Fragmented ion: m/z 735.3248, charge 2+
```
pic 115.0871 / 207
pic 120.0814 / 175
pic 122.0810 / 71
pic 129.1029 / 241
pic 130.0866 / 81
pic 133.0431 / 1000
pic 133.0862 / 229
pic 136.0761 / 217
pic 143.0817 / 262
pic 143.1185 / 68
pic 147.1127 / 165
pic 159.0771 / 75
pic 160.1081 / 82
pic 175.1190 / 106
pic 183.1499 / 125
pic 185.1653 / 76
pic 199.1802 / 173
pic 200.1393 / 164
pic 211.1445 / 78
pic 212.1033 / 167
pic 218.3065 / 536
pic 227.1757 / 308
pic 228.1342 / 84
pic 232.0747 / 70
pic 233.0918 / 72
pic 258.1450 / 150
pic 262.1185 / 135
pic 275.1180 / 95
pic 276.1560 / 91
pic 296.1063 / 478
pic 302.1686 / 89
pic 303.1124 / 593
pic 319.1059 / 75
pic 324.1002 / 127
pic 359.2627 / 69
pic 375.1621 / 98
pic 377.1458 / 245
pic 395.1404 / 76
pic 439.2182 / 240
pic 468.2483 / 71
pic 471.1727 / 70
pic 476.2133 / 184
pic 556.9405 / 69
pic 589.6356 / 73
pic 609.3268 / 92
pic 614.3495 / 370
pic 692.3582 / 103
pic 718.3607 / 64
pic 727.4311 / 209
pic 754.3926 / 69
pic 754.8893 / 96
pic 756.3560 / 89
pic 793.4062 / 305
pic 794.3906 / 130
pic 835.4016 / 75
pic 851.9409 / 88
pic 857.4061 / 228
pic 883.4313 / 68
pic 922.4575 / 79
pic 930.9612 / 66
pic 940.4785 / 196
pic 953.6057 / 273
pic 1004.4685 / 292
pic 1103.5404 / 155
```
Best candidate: AAC[+57.0215]YFTM[+15.9949]GLYEK
Reliability: very high
Close rivals: none
Monoisotopic mass: 1468.6367 Da
Share of listed intensity explained: 47%
From protein: Zinc finger CCCH domain-containing protein 7B (ZC3H7B, Q9UGR2)
Residues the ladder does not order: G8-L9
Explained peaks: 133.0431 = C(cam) immonium; 303.1124 = b3; 793.4062 = y7-CH4SO; 1004.4685 = y8; 143.0817 = b2; 129.1029 = y1-H2O; 439.2182 = y3; 857.4061 = y7; 136.0761 = Y immonium; 115.0871 = a2; 940.4785 = y8-CH4SO; 120.0814 = F immonium; 147.1127 = y1; 1103.5404 = y9-CH4SO; 258.1450 = y2-H2O; 692.3582 = y6-CH4SO; 275.1180 = a3; 609.3268 = y5; 276.1560 = y2; 756.3560 = y6; 130.0866 = y1-NH3; 395.1404 = int AC[+57.0215]Y; 471.1727 = int C[+57.0215]YF

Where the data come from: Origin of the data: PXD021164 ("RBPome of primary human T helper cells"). Species: Homo sapiens. Experimental condition: material: induced regulatory CD4+ T cells; treatment: UV crosslinking; extract: oligo-dT RNA interactome capture eluate, RNase treated. The protease here was trypsin. The mass spectrometer used was Q Exactive HF, with HCD as the fragmentation method.